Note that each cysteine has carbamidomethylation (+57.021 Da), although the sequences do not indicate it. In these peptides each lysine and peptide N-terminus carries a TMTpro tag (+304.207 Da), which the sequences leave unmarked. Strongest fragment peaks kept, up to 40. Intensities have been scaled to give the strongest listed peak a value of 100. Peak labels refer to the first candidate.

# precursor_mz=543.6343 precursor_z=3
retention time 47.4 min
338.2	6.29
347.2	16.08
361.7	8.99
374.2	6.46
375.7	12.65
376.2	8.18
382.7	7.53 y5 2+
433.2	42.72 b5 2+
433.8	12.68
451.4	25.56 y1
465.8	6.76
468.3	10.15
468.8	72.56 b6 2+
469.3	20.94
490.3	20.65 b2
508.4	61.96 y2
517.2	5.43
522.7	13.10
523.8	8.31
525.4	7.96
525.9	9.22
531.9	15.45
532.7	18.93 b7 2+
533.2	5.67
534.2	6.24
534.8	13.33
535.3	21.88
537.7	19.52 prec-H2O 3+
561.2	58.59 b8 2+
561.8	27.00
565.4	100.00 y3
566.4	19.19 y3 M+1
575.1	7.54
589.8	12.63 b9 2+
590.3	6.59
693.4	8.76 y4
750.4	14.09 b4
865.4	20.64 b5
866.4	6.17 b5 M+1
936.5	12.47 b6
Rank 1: ANPYDAQGGK
Reliability: 0.99
Close rivals: none
Mods: only the fixed ones
Molecular formula: C59[13C]14H115N15[15N]4O22
Mass error: -0.3 ppm
Intensity explained: 67%
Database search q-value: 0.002
From protein: Glycosyl hydrolase (KY5_7052c, A0A291QJS6)
Location: 109-118
Observed mass: 1627.881 Da
Peptide ends: one end was not made by the enzyme
Stretches of unproven order: A1-N2, P3-Y4

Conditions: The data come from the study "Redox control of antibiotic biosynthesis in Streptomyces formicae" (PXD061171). The sample material stems from Streptomyces formicae. Sample conditions: material: whole-cell biomass; medium: SFM agar; time: 5 days growth. The enzyme used for digestion was trypsin. Precursors were fragmented using CID; instrument: Orbitrap Eclipse. The fragment scans are low resolution (about ±0.5 m/z).